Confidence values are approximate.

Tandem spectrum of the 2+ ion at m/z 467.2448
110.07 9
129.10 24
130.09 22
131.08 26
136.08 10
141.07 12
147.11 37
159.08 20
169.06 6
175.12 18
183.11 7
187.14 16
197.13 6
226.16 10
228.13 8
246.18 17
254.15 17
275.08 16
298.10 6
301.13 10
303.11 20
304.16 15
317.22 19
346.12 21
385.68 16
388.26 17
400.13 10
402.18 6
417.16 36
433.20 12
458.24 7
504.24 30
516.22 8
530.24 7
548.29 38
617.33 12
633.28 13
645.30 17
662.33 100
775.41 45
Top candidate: GTLNC[+57.0215]AAVK, 0.99
Molecular formula: C38H68N12O13S | Explained intensity: 70% | Bonds covered: 7 of 8 | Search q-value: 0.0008 | Precursor neutral mass: 932.475 Da | Order taken from the database: G1-T2
Assigned peaks:
| m/z | ion |
|---|---|
| 147.11 | y1 |
| 246.18 | y2 |
| 317.22 | y3 |
| 388.26 | y4 |
| 548.29 | y5 |
| 662.33 | y6 |
| 775.41 | y7 |
| 159.08 | b2 |
| 129.10 | y1-18 |
| 130.09 | y1-17 |
| 645.30 | y6-17 |
| 141.07 | b2-18 |
| 254.15 | b3-18 |
| 131.08 | a2 |
| 458.24 | parent-18^2 |
| 228.13 | int LN |
| 275.08 | int NC[+57.0215] |
| 303.11 | int C[+57.0215]AA |
| 346.12 | int NC[+57.0215]A |
| 402.18 | int C[+57.0215]AAV |
| 417.16 | int NC[+57.0215]AA |

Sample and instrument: Taxonomy: Moorella thermoacetica ATCC 39073. Sample conditions: strain: ATCC 39073. Proteins were cut into peptides with trypsin. Instrument: Orbitrap Fusion Lumos; fragmentation: HCD.